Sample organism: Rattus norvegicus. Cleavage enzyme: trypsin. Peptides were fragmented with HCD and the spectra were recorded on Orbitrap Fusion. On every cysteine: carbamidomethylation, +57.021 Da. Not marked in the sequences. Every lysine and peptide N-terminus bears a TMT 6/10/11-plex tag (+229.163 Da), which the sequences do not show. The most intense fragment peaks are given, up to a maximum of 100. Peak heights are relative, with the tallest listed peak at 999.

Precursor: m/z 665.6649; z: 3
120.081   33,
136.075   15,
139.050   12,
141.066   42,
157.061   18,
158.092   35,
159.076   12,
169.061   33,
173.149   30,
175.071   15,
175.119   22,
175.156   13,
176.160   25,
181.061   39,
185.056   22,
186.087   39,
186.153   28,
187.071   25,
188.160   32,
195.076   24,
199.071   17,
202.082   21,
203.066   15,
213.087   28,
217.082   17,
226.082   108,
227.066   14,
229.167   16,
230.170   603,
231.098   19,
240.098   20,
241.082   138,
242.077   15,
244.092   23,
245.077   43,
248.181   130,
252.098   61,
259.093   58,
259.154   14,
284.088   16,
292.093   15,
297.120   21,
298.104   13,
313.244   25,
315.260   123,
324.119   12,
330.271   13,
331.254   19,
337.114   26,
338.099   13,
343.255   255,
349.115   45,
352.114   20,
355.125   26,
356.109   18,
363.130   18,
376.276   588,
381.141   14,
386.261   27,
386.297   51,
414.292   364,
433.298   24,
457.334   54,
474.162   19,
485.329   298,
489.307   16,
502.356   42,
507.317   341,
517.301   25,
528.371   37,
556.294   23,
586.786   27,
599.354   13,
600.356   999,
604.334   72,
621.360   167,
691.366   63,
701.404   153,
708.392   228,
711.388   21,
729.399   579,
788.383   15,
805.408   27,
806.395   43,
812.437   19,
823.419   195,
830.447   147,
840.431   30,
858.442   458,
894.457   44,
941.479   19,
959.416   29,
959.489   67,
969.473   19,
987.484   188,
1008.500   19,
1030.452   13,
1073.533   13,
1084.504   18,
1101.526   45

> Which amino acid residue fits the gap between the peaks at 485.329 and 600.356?
A residue mass of 115.027, that of aspartate (D), matches the observed gap of 115.027.

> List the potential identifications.
1) LAADEEENADSNMK, 99%

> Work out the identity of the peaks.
{"y1": 376.276, "y2": 507.317, "y3": 621.360, "y4": 708.392, "y5": 823.419, "y6": 894.457, "y7": 1008.500, "b1": 343.255, "b2": 414.292, "b3": 485.329, "b4": 600.356, "b5": 729.399, "b6": 858.442, "b7": 987.484, "b8": 1101.526, "y2-H2O": 489.307, "y3-NH3": 604.334, "y4-NH3": 691.366, "y5-H2O": 805.408, "y5-NH3": 806.395, "b5-H2O": 711.388, "b6-H2O": 840.431, "b7-H2O": 969.473, "b8-NH3": 1084.504, "a1": 315.260, "a2": 386.297, "a3": 457.334, "a5": 701.404, "a6": 830.447, "a7": 959.489, "a8": 1073.533, "internal NA-CO": 158.092, "internal AD-CO": 159.076, "internal DS-CO": 175.071, "internal DS-H2O": 185.056, "internal NA": 186.087, "internal AD": 187.071, "internal SN": 202.082, "internal DS": 203.066, "internal DE-CO": 217.082, "internal EN-H2O": 226.082, "internal DE-H2O": 227.066, "internal EE-CO": 231.098, "internal EE-H2O": 241.082, "internal EN": 244.092, "internal DE": 245.077, "internal EE": 259.093, "intact tag": 230.170}